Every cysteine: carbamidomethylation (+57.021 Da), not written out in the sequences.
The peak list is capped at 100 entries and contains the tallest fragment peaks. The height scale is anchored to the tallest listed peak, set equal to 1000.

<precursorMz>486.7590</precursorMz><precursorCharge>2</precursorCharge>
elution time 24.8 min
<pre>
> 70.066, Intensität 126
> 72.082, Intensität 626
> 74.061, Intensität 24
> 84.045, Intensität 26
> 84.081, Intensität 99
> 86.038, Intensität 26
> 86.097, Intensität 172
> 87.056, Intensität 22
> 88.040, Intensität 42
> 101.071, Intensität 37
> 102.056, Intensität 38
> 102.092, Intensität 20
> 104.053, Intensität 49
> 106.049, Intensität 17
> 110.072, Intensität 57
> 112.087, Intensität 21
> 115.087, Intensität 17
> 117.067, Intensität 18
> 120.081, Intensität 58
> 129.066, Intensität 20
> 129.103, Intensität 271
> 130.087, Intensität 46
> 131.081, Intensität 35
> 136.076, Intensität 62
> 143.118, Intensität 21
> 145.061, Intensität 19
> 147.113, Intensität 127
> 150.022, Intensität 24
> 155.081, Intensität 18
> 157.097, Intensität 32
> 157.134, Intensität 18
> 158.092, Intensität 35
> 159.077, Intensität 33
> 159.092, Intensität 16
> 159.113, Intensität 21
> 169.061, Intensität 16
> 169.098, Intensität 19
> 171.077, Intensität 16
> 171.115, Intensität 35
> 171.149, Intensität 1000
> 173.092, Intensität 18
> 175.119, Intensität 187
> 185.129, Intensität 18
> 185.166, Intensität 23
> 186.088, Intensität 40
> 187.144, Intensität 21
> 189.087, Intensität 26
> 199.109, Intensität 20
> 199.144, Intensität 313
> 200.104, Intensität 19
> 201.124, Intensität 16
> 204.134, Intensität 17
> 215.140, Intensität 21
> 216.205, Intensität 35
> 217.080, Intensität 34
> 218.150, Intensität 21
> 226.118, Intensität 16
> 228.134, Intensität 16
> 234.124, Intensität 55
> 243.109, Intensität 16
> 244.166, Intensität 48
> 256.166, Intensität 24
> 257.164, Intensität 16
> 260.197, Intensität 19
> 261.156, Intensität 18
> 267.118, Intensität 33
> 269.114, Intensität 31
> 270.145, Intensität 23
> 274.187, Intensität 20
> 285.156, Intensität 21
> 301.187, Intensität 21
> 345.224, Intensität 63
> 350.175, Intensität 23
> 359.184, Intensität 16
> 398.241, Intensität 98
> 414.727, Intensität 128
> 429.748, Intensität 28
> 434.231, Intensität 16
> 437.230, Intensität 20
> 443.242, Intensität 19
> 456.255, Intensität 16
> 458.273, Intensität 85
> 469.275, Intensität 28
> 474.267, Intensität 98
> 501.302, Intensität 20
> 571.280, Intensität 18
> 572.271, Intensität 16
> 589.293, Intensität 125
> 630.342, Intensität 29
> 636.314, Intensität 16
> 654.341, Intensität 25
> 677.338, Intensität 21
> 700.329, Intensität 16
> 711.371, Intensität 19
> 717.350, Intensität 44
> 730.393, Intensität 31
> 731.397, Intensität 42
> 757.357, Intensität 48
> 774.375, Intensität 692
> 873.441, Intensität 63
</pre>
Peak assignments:
175.119 → y_1
274.187 → y_2
345.224 → y_3
474.267 → y_4
589.293 → y_5
717.350 → y_6
359.184 → y_6++
774.375 → y_7
873.441 → y_8
437.230 → y_8++
199.144 → b_2
256.166 → b_3
158.092 → y_1-NH3
257.164 → y_2-NH3
456.255 → y_4-H2O
571.280 → y_5-H2O
572.271 → y_5-NH3
700.329 → y_6-NH3
350.175 → y_6-H2O++
171.149 → a_2
129.103 → int(VG-CO)
157.097 → int(VG)
186.088 → int(GQ)
285.156 → int(VGQ)
72.082 → V immonium
84.045 → E-H2O immonium
88.040 → D immonium
101.071 → Q immonium
102.056 → E immonium
112.087 → R-NH3 immonium
Likeliest peptide: VVGQDEAVR, probability 0.99
PTMs: none
Chemical formula: C40H69N13O15
Monoisotopic mass: 971.5036 Da
Precursor error: -0.2 ppm
Explained intensity: 61%
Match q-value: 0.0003
Organism: Ectocarpus siliculosus
Observed mass: 971.503 Da
Order taken from the database: none

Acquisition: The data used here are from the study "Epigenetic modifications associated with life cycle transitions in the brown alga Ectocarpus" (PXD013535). The sample was taken from Ectocarpus siliculosus. Sample conditions: strain: Ec32; material: histones from isolated nuclei; extract: acid-extracted histones, SDS-PAGE gel band, protease digest. The protein sample was treated with trypsin for digestion. For these measurements the instrument was Q Exactive HF-X and fragmentation was done by HCD.